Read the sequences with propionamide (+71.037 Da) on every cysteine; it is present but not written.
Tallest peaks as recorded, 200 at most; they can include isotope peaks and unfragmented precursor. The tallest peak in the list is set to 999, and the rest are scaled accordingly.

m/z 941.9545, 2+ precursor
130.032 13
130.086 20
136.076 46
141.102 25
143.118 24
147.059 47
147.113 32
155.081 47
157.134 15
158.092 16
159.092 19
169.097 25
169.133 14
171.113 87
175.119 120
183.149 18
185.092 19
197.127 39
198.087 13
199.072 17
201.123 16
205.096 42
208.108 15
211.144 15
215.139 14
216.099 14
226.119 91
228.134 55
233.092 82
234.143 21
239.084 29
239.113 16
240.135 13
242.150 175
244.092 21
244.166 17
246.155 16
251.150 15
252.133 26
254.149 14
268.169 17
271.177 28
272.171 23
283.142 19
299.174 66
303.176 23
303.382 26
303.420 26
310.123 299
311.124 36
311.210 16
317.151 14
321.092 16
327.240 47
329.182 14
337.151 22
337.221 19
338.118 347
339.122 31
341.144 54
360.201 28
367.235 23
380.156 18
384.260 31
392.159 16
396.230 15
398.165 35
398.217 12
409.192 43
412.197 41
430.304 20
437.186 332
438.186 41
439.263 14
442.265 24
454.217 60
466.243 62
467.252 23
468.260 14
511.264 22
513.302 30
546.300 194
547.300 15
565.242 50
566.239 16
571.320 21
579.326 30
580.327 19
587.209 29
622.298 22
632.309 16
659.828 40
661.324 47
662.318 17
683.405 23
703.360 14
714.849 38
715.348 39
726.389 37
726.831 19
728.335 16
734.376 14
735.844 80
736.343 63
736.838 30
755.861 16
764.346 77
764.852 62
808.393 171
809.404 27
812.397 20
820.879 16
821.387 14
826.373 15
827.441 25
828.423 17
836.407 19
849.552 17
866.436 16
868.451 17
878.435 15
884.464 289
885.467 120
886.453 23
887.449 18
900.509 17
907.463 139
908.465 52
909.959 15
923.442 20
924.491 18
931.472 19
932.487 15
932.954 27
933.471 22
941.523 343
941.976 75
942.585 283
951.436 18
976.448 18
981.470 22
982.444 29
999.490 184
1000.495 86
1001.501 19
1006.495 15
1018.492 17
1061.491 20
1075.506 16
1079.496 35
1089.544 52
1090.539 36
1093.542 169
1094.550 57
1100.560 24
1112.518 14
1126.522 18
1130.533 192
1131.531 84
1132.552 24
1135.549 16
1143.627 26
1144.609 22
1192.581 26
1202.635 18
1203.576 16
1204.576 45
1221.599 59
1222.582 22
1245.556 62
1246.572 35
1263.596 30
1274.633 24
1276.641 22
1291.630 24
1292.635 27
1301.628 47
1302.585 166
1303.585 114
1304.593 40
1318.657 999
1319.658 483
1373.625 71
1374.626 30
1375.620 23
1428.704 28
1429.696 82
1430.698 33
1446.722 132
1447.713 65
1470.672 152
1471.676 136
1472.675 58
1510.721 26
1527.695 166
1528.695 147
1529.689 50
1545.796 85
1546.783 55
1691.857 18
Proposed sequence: CYVQPQWVFDSVNAR 99%
PTMs: only the fixed ones; Molecular formula: C85H123N23O24S; Precursor mass error: +6.0 ppm; Bond coverage: 12 of 14; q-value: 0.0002; Organism: Homo sapiens; Order not fixed by the main ion series: C1-Y2, S11-V12
Fragment matches: imm. Y = 136.076, a1 = 147.059, y1-NH3 = 158.092, imm. W = 159.092, y1 = 175.119, internal-QP = 226.119, internal-VQ = 228.134, y2 = 246.155, a2 = 310.123, a2 13C = 311.124, b2 = 338.118, b2 13C = 339.122, y3 = 360.201, a3 = 409.192, internal-PQW = 412.197, b3 = 437.186, b3 13C = 438.186, internal-PQWV = 511.264, y5 = 546.300, y5 13C = 547.300, b4 = 565.242, y11 2+ = 659.828, y6 = 661.324, y12-H2O 2+ = 714.849, y12-NH3 2+ = 715.348, y7 = 808.393, y7 13C = 809.404, y8 = 907.463, y8 13C = 908.465, p-H2O 2+ = 932.954, b7 = 976.448, b8 = 1075.506, y9 = 1093.542, y9 13C = 1094.550, y10-H2O = 1203.576, b9-H2O = 1204.576, y10 = 1221.599, b9 = 1222.582, y11-NH3 = 1301.628, y11 = 1318.657, y11 13C = 1319.658, y12-H2O = 1428.704, y12-NH3 = 1429.696, y12-NH3 13C = 1430.698, y12 = 1446.722, y13 = 1545.796

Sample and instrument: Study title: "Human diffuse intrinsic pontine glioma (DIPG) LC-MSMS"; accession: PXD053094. Sample from Homo sapiens. Whole-cell lysates of DIPG cells immunoprecipitated with anti-Flag affinity gel, eluates run on SDS-PAGE, Coomassie-stained bands excised, in-gel digested and analysed by LC-MS/MS on a Q Exactive HF; database search against human UniProt at 1% FDR. The sample: material: anti-Flag immunoprecipitate from whole-cell lysate; extract: Flag affinity pull-down, SDS-PAGE gel bands. Digest: trypsin. For these measurements the instrument was Q Exactive HF and fragmentation was done by HCD.